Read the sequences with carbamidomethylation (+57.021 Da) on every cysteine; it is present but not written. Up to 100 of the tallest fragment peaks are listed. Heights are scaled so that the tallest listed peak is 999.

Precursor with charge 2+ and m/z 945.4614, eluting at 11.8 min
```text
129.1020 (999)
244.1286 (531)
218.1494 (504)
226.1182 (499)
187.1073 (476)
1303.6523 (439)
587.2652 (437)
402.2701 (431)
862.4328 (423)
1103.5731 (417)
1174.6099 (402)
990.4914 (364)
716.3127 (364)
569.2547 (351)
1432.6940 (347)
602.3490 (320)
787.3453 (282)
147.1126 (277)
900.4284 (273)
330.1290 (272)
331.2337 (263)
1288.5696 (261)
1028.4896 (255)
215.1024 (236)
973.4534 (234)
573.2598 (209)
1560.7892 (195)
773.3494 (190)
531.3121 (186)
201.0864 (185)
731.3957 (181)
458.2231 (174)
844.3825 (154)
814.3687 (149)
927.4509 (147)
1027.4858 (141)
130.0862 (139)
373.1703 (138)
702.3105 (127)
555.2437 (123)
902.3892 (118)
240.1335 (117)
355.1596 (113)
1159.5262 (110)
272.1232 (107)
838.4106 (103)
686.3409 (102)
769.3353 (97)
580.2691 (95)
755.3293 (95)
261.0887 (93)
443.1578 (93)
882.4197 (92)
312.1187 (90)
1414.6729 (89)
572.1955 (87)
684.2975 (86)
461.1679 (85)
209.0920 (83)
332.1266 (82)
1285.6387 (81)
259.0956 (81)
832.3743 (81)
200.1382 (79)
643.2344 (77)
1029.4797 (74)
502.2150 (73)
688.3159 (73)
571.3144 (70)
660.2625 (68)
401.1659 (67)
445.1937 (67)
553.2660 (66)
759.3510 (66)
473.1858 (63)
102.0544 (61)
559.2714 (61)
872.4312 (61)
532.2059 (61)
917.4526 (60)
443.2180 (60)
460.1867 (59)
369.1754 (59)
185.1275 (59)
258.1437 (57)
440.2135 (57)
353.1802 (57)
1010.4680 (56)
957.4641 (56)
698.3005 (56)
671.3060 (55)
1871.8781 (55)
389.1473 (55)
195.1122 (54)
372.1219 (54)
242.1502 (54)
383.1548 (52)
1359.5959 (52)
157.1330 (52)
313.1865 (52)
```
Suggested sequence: DVDKEEALQMEAEALAK
Estimated confidence: very strong, 99%
Elemental formula: C79H132N20O31S
Share of listed intensity explained: 77%
Cleavages seen: 15 of 16
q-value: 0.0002
Observed mass: 1888.908 Da
Annotation: 102.0544: Imm-E, 129.1020: y1-H2O, 130.0862: y1-NH3, 147.1126: y1, 157.1330: int AL-CO, 185.1275: int AL, 187.1073: a2, 200.1382: y2-H2O, 201.0864: int EA, 215.1024: b2, 218.1494: y2, 240.1335: int KE-H2O, 242.1502: int LQ, 244.1286: int DK, 258.1437: int KE, 261.0887: int ME, 272.1232: int AEA, 312.1187: b3-H2O, 313.1865: int ALQ, 330.1290: b3, 331.2337: y3, 332.1266: int MEA, 355.1596: int DKE-H2O, 373.1703: int DKE, 389.1473: int QME, 401.1659: int EAEA, 402.2701: y4, 440.2135: b4-H2O, 458.2231: b4, 460.1867: int QMEA, 461.1679: int MEAE, 502.2150: int DKEE, 531.3121: y5, 559.2714: a5, 569.2547: b5-H2O, 580.2691: b10^2, 587.2652: b5, 602.3490: y6, 671.3060: b12-H2O^2, 688.3159: a6, 698.3005: b6-H2O, 716.3127: b6, 731.3957: y7, 759.3510: a7, 769.3353: b7-H2O, 787.3453: b7, 838.4106: y15^2, 862.4328: y8, 872.4312: a8, 882.4197: b8-H2O, 900.4284: b8, 990.4914: y9, 1010.4680: b9-H2O, 1028.4896: b9, 1103.5731: y10, 1159.5262: b10, 1174.6099: y11, 1285.6387: y12-H2O, 1288.5696: b11, 1303.6523: y12, 1359.5959: b12, 1414.6729: y13-H2O, 1432.6940: y13, 1560.7892: y14

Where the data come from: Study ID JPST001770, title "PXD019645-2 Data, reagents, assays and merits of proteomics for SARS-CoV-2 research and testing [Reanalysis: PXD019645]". The study provides deep-scale proteomes of cell lines used in SARS-CoV-2 research (Calu-3, Caco-2, ACE2-transfected A549 and Vero E6) and follows proteome changes in Vero E6 cells on viral infection. It also builds spectral libraries for DIA and PRM assays of SARS-CoV-2 proteins. The peptides come from proteins digested with trypsin. MS instrument: Orbitrap Fusion Lumos.